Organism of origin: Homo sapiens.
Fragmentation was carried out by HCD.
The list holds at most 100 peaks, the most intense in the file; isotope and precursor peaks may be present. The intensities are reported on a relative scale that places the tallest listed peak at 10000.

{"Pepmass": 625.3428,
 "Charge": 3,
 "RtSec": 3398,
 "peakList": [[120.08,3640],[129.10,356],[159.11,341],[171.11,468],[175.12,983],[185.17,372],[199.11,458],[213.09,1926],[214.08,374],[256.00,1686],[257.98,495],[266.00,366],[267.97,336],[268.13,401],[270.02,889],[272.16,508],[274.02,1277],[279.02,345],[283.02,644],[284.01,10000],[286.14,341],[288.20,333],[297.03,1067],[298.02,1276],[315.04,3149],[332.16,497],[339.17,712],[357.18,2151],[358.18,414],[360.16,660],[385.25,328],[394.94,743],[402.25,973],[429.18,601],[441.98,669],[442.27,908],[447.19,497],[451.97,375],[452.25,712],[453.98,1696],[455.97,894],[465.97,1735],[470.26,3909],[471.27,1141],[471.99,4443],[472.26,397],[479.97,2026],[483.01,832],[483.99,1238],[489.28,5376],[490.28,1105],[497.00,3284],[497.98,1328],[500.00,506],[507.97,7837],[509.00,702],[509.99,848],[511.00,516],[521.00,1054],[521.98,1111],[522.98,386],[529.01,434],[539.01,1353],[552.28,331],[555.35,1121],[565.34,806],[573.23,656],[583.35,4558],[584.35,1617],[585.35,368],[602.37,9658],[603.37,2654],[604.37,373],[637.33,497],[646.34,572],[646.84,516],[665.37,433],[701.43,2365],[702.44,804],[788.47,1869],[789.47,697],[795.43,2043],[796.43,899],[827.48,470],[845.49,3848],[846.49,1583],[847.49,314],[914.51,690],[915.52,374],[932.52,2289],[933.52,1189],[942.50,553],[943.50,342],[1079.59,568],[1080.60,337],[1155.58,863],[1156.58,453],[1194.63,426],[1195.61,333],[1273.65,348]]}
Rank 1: PTSAILPDFSGSVISNIR
Posterior probability: 0.99
Modified residues: none | Intensity explained: 55% | Bonds covered: 16 of 17 | From protein: Probable methyltransferase-like protein 25 (METTL25, Q8N6Q8) | Protein positions: 273-290 | Organism: Homo sapiens | Observed mass: 1873.007 Da | Order not shown by the fragments: P1-T2
Peak identities: 120.08 is immonium F, 171.11 is a2, 175.12 is y1, 199.11 is b2, 213.09 is internal-PD, 268.13 is b3-H2O, 272.16 is internal-SAI, 286.14 is b3, 288.20 is y2, 339.17 is b4-H2O, 357.18 is b4, 358.18 is b4 13C, 360.16 is internal-PDF, 402.25 is y3, 442.27 is a5, 447.19 is internal-PDFS, 452.25 is b5-H2O, 470.26 is b5, 471.27 is y4-H2O, 472.26 is y4-NH3, 489.28 is y4, 490.28 is y4 13C, 555.35 is a6, 565.34 is b6-H2O, 583.35 is b6, 584.35 is b6 13C, 602.37 is y5, 603.37 is y5 13C, 604.37 is y5 13C2, 637.33 is y12-H2O++, 646.34 is y12++, 646.84 is y12++ 13C, 701.43 is y6, 702.44 is y6 13C, 788.47 is y7, 789.47 is y7 13C, 795.43 is b8, 796.43 is b8 13C, 827.48 is y8-H2O, 845.49 is y8, 846.49 is y8 13C, 847.49 is y8 13C2, 914.51 is y9-H2O, 915.52 is y9-H2O 13C, 932.52 is y9, 933.52 is y9 13C, 942.50 is b9, 943.50 is b9 13C, 1079.59 is y10, 1080.60 is y10 13C, 1155.58 is b12-H2O, 1156.58 is b12-H2O 13C, 1194.63 is y11, 1273.65 is y12-H2O